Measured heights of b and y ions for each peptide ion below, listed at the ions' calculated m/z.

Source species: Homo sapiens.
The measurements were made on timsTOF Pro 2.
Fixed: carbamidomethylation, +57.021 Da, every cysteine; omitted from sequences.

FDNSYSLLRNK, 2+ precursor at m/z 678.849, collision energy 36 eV
```
261.156,48 [y2]
377.146,37 [b3]
417.257,30 [y3]
464.178,24 [b4]
530.341,29 [y4]
643.425,54 [y5]
714.273,32 [b6]
730.457,100 [y6]
827.357,22 [b7]
893.520,42 [y7]
980.552,88 [y8]
1094.595,57 [y9]
1096.542,25 [b9]
1209.622,55 [y10]
1210.585,23 [b10]
```

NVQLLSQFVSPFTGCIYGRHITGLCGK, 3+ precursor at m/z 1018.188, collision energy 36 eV
```
342.177,91 [b3]
455.261,90 [b4]
549.795,89 [y10^2]
568.345,56 [b5]
635.318,49 [y6]
655.377,73 [b6]
748.402,42 [y7]
783.436,39 [b7]
930.504,41 [b8]
968.980,67 [y17^2]
1012.496,100 [y18^2]
1029.573,40 [b9]
1062.030,57 [y19^2]
1116.605,78 [b10]
1135.564,44 [y20^2]
1199.593,72 [y21^2]
1209.623,70 [b21^2]
1243.109,57 [y22^2]
1299.651,60 [y23^2]
1356.193,64 [y24^2]
```

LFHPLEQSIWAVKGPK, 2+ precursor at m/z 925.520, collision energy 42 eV
```
244.166,78 [y2]
398.219,100 [b3]
429.282,50 [y4]
608.355,58 [b5]
785.467,41 [y7]
1113.641,44 [y10]
1242.684,50 [y11]
1355.768,24 [y12]
1421.758,53 [b12]
1452.821,50 [y13]
```